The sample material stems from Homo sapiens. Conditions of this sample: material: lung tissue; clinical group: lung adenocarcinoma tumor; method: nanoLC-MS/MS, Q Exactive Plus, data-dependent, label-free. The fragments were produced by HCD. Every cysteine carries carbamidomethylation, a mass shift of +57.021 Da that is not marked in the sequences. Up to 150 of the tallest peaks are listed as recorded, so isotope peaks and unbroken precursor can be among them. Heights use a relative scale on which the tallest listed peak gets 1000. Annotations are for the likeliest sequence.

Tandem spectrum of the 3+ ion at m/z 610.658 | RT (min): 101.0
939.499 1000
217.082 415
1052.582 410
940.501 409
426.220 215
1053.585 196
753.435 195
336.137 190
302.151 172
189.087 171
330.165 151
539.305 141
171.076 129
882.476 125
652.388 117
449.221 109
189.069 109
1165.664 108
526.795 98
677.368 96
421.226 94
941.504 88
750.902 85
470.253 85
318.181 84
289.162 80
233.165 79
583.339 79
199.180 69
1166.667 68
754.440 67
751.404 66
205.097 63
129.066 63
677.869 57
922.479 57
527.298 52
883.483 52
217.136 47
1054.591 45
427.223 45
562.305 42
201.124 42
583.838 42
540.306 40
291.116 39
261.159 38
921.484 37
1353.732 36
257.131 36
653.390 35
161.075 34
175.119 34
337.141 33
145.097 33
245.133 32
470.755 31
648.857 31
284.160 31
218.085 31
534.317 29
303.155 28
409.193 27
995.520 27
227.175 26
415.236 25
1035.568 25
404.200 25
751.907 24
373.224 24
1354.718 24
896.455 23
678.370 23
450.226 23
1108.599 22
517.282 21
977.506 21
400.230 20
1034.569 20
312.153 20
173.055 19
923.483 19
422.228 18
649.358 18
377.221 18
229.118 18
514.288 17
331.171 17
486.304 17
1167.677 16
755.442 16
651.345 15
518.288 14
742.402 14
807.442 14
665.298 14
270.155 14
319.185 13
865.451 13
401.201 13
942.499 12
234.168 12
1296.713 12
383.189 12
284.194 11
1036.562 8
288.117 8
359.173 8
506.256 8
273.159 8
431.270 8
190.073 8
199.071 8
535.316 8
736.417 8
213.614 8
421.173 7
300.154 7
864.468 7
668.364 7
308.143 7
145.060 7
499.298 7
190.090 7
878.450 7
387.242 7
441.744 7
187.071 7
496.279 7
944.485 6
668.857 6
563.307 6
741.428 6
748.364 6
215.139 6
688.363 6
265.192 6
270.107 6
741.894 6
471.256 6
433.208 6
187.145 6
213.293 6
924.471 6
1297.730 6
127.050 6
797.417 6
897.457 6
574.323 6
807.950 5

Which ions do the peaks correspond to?
mz,ion
175.119,y(1)
289.162,y(2)
426.220,y(3)
213.614,y(3)++
539.305,y(4)
270.155,y(4)++
652.388,y(5)
753.435,y(6)
377.221,y(6)++
882.476,y(7)
441.744,y(7)++
939.499,y(8)
470.253,y(8)++
1052.582,y(9)
526.795,y(9)++
1165.664,y(10)
583.339,y(10)++
1296.713,y(11)
648.857,y(11)++
1353.732,y(12)
677.368,y(12)++
750.902,y(13)++
807.442,y(14)++
217.082,b(2)
330.165,b(3)
665.298,b(6)
409.193,y(3)-NH3
318.181,y(5)-NH3++
864.468,y(7)-H2O
865.451,y(7)-NH3
921.484,y(8)-H2O
922.479,y(8)-NH3
1034.569,y(9)-H2O
668.364,y(12)-H2O++
668.857,y(12)-NH3++
741.894,y(13)-H2O++
199.071,b(2)-H2O
312.153,b(3)-H2O
189.087,a(2)
161.075,int GM-CO
187.071,int GE
187.145,int TL-CO
189.069,int GM
199.180,int LI-CO
201.124,int DI-CO
205.097,int FG
215.139,int TL
217.136,int ML-CO
227.175,int LI
229.118,int DI
233.165,int IF-CO
245.133,int ML
261.159,int IF
270.107,int GET-H2O
284.194,int LIG
288.117,int GET
300.154,int IGE
302.151,int GML
336.137,int FGM
401.201,int IGET
415.236,int GMLI
433.208,int DIFG
449.221,int IFGM
190.073,int GM isotope
190.090,a(2) isotope
218.085,b(2) isotope
234.168,int IF-CO isotope
303.155,int GML isotope
331.171,b(3) isotope
337.141,int FGM isotope
427.223,y(3) isotope
450.226,int IFGM isotope
470.755,y(8)++ isotope
471.256,y(8)++ 2nd isotope
527.298,y(9)++ isotope
540.306,y(4) isotope
583.838,y(10)++ isotope
649.358,y(11)++ isotope
653.390,y(5) isotope
677.869,y(12)++ isotope
678.370,y(12)++ 2nd isotope
751.404,y(13)++ isotope
751.907,y(13)++ 2nd isotope
754.440,y(6) isotope
755.442,y(6) 2nd isotope
807.950,y(14)++ isotope
883.483,y(7) isotope
923.483,y(8)-NH3 isotope
940.501,y(8) isotope
941.504,y(8) 2nd isotope
942.499,y(8) 3rd isotope
1035.568,y(9)-H2O isotope
1036.562,y(9)-H2O 2nd isotope
1053.585,y(9) isotope
1054.591,y(9) 2nd isotope
1166.667,y(10) isotope
1167.677,y(10) 2nd isotope

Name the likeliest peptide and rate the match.
* TDIFGMLIGETLIHNR - very strong